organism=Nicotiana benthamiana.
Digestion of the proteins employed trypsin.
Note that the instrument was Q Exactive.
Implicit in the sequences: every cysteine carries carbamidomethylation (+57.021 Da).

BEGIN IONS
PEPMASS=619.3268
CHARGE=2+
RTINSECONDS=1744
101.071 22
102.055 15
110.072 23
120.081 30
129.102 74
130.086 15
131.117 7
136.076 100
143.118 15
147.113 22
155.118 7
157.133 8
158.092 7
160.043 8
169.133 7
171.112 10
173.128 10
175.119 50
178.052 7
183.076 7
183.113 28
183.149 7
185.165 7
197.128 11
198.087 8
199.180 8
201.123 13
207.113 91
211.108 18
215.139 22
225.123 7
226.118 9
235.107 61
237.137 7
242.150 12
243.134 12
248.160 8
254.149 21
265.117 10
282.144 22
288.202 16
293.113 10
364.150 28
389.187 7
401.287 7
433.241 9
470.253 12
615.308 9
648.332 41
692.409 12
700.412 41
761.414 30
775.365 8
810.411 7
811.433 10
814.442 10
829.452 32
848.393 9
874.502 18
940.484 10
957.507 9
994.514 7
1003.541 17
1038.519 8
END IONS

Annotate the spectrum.
147.113 → y_1 +K
248.160 → y_2 +T
433.241 → y_4 +NA
648.332 → y_6 +SQ
761.414 → y_7 +L
874.502 → y_8 +L
1003.541 → y_9 +E
235.107 → b_2 +AY
364.150 → b_3 +E
129.102 → y_1-H2O
130.086 → y_1-NH3
207.113 → a_2
101.071 → immonium Q
102.055 → immonium E
136.076 → immonium Y

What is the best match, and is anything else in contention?
AYELLSQNATK (0.99)

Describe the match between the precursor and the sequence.
The expected m/z is 619.3248, making the error +3.3 ppm.

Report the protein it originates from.
Pyrophosphate--fructose 6-phosphate 1-phosphotransferase subunit alpha (LOC104212151, A0A1U7V3W2, Nicotiana sylvestris), residues 518 to 528 (not unique: other genes encoding it, 2).

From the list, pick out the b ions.
b2 and b3.

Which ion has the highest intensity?
m/z 136.076 is labelled immonium Y, which refers to the immonium ion of tyrosine.